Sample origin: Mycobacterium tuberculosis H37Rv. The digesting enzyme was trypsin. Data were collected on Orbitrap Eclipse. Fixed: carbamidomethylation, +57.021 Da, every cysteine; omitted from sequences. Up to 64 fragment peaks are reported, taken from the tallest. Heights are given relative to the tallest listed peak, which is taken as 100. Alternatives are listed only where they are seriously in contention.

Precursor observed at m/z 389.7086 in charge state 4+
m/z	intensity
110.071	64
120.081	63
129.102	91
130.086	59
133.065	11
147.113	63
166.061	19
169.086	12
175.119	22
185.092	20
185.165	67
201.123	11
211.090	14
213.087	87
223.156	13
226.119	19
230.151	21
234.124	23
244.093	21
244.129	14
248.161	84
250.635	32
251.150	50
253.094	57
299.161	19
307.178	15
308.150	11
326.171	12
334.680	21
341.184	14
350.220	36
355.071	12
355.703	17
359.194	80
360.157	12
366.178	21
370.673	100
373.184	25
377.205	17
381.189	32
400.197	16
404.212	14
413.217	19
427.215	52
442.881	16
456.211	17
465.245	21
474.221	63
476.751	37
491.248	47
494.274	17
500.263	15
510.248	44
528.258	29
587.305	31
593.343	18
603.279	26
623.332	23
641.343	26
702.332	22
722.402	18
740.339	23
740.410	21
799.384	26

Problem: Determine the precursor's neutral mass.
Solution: Neutral mass: 1554.805 Da; formula: (m/z − 1.00728) × 4.

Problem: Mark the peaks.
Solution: 147.113 is y1 | 248.161 is y2 | 377.205 is y3 | 491.248 is y4 | 350.220 is b3 | 465.245 is b4 | 593.343 is b5 | 740.410 is b6 | 476.751 is b8++ | 129.102 is y1-H2O | 130.086 is y1-NH3 | 230.151 is y2-H2O | 359.194 is y3-H2O | 474.221 is y4-NH3 | 587.305 is y5-NH3 | 702.332 is y6-NH3 | 799.384 is y7-NH3 | 400.197 is y7-NH3++ | 722.402 is b6-H2O | 185.165 is a2 | 185.092 is internal PD-CO | 213.087 is internal PD | 223.156 is internal LH-CO | 244.093 is internal NE | 244.129 is internal DK | 251.150 is internal LH | 253.094 is internal HD | 326.171 is internal PDL | 360.157 is internal FPD | 366.178 is internal LHD | 381.189 is internal HDK | 494.274 is internal LHDK | 528.258 is internal HDKF | 110.071 is immonium H | 120.081 is immonium F

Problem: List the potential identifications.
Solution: VLHDKFPDLNETK
Match confidence: high